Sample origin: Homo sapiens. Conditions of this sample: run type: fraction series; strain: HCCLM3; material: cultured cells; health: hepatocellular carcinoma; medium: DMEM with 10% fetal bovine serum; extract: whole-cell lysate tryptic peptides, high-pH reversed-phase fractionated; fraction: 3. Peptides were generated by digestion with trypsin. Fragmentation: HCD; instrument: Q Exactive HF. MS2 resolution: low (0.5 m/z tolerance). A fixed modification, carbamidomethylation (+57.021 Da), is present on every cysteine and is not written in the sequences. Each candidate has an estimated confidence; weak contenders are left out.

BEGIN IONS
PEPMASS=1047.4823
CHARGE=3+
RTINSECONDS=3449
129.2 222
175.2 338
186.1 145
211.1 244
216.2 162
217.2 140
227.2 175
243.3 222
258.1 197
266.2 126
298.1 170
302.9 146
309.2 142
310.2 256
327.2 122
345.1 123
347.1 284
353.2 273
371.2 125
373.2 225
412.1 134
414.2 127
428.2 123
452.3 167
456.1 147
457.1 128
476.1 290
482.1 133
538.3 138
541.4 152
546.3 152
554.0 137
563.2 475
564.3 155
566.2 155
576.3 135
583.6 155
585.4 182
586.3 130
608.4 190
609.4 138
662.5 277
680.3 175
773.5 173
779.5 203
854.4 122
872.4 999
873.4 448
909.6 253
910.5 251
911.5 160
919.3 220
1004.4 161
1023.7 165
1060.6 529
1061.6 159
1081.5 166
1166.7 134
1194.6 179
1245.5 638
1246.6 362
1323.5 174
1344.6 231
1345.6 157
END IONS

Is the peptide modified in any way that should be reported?
None to report.

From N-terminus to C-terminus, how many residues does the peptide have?
Peptide length = 30 residues.

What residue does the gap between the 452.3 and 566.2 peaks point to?
Spacing 113.9 -> asparagine (N), residue mass 114.0.

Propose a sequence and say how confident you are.
SQHVNGGVMNGLEQSEEVGQGMPLVSEGDR (prob. 99%)

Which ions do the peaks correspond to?
mz,ion
175.2,y1
347.1,y3
476.1,y4
563.2,y5
872.4,y8
1060.6,y10
1245.5,y12
1344.6,y13
909.6,y17^2+
216.2,b2
353.2,b3
452.3,b4
566.2,b5
680.3,b7
779.5,b8
1081.5,b11
541.4,b11^2+
1194.6,b12
1323.5,b13
546.3,y5-NH3
538.3,a5
662.5,y6 or b13^2+
564.3,y5 M+1
873.4,y8 M+1
1061.6,y10 M+1
1246.6,y12 M+1
1345.6,y13 M+1

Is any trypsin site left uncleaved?
The peptide contains none.

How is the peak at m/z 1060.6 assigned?
m/z 1060.6 is due to y10, that is, the last 10 residues (GMPLVSEGDR), charge 1+.